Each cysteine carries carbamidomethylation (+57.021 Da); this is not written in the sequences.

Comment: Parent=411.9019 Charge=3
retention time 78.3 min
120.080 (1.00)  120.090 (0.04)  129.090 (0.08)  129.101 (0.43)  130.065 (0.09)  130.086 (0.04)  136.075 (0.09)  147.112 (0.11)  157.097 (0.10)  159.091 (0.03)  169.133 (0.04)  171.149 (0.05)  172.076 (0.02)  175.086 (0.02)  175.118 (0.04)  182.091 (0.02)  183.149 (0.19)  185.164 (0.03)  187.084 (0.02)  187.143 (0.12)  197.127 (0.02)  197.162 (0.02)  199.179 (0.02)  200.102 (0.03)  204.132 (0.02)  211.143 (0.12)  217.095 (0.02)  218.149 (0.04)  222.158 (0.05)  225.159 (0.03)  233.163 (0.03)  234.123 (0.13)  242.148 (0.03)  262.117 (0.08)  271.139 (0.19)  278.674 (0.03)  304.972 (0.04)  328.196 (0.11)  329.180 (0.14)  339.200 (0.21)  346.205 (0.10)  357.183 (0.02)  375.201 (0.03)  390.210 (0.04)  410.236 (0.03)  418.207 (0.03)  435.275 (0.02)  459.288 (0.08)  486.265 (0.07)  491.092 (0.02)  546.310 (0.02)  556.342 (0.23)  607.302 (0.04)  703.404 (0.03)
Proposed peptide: GVNFLFPIQAK
Match confidence: high, 99%
PTMs: none | Calculated mass: 1232.6917 Da | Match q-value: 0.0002 | Protein: Nucleolar RNA helicase 2 (Ddx21, Q9JIK5) | Protein positions: 277-287 | Measured neutral mass: 1232.684 Da
Assignments:
120.080 (1.00)[F immonium]  120.090 (0.04)[n/a]  129.090 (0.08)[n/a]  129.101 (0.43)[a2]  130.065 (0.09)[n/a]  130.086 (0.04)[y1-17]  136.075 (0.09)[n/a]  147.112 (0.11)[y1]  157.097 (0.10)[b2]  159.091 (0.03)[n/a]  169.133 (0.04)[n/a]  171.149 (0.05)[n/a]  172.076 (0.02)[n/a]  175.086 (0.02)[n/a]  175.118 (0.04)[n/a]  182.091 (0.02)[n/a]  183.149 (0.19)[int PI-28]  185.164 (0.03)[n/a]  187.084 (0.02)[n/a]  187.143 (0.12)[n/a]  197.127 (0.02)[n/a]  197.162 (0.02)[n/a]  199.179 (0.02)[n/a]  200.102 (0.03)[int QA]  204.132 (0.02)[n/a]  211.143 (0.12)[int PI]  217.095 (0.02)[n/a]  218.149 (0.04)[y2]  222.158 (0.05)[n/a]  225.159 (0.03)[n/a]  233.163 (0.03)[n/a]  234.123 (0.13)[int NF-28]  242.148 (0.03)[int IQ]  262.117 (0.08)[int NF]  271.139 (0.19)[b3]  278.674 (0.03)[y5(2+)]  304.972 (0.04)[n/a]  328.196 (0.11)[y3-18]  329.180 (0.14)[y3-17]  339.200 (0.21)[int PIQ]  346.205 (0.10)[y3]  357.183 (0.02)[n/a]  375.201 (0.03)[int NFL]  390.210 (0.04)[a4]  410.236 (0.03)[int PIQA]  418.207 (0.03)[b4]  435.275 (0.02)[n/a]  459.288 (0.08)[y4]  486.265 (0.07)[int FPIQ]  491.092 (0.02)[n/a]  546.310 (0.02)[n/a]  556.342 (0.23)[y5]  607.302 (0.04)[n/a]  703.404 (0.03)[y6]

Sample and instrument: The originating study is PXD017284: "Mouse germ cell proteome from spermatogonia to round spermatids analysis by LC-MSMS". Sampled organism(s): Mus musculus. Enzymatic digestion was performed using trypsin. Instrument: Q Exactive HF; fragmentation: HCD.